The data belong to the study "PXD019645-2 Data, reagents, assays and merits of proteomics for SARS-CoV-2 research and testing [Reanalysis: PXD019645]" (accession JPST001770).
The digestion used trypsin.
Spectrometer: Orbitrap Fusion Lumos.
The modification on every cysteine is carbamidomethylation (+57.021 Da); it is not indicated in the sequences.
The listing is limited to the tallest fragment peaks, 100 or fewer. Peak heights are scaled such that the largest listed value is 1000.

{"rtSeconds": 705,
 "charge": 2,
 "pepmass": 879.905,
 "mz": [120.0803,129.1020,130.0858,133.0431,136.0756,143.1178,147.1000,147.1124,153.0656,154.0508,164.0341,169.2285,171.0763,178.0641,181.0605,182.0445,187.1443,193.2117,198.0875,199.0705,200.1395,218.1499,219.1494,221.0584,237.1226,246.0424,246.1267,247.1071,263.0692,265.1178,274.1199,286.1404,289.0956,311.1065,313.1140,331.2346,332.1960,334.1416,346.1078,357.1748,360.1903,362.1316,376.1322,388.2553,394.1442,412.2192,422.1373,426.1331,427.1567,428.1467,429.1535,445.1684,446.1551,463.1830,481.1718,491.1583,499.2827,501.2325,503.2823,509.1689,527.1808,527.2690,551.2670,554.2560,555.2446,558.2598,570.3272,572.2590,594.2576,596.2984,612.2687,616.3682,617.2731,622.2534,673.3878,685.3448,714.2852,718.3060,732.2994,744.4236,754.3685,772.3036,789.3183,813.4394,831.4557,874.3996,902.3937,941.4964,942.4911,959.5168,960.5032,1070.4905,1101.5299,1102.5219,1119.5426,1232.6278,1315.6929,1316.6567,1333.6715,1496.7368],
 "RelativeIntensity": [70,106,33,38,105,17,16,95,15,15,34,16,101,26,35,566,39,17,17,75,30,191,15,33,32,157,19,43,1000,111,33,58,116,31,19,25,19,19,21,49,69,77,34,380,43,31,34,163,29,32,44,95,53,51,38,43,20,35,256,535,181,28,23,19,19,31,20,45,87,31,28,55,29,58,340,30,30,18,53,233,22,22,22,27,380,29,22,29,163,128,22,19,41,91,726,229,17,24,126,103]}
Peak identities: y1 +K (147.1124); y2 +A (218.1499); y3 +L (331.2346); y4 +G (388.2553); y5 +D (503.2823); y6 +L (616.3682); y7 +G (673.3878); y8 +A (744.4236); y9 +S (831.4557); y10 +Q (959.5168); y11 +C (1119.5426); y12 +I (1232.6278); y13 +T (1333.6715); y14 +Y (1496.7368); b2 +DM[+15.9949] (263.0692); b3 +Y (426.1331); b4 +T (527.1808); y1-H2O (129.1020); y1-NH3 (130.0858); y2-H2O (200.1395); y9-H2O (813.4394); y10-H2O (941.4964); y10-NH3 (942.4911); y11-H2O (1101.5299); y11-NH3 (1102.5219); y11-H2O 2+ (551.2670); y13-NH3 (1316.6567); b2-CH4SO (199.0705); b3-CH4SO (362.1316); b4-CH4SO (463.1830); b4-H2O (509.1689); b5-H2O (622.2534); int(YT-CO) (237.1226); int(IC-CO) (246.1267); int(YT-H2O) (247.1071); int(YT) (265.1178); int(IC) (274.1199); int(GLD) (286.1404); int(CQ) (289.0956); int(M[+15.9949]Y) (311.1065); int(AGLD) (357.1748); immonium C(cam) (133.0431); immonium Y (136.0756)
Leading candidate: DM[+15.9949]YTICQSAGLDGLAK (secure, 99%)
Calculated mass: 1757.7964 Da
Intensity explained: 72%
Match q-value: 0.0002
Precursor neutral mass: 1757.795 Da
Order taken from the database: D1-M2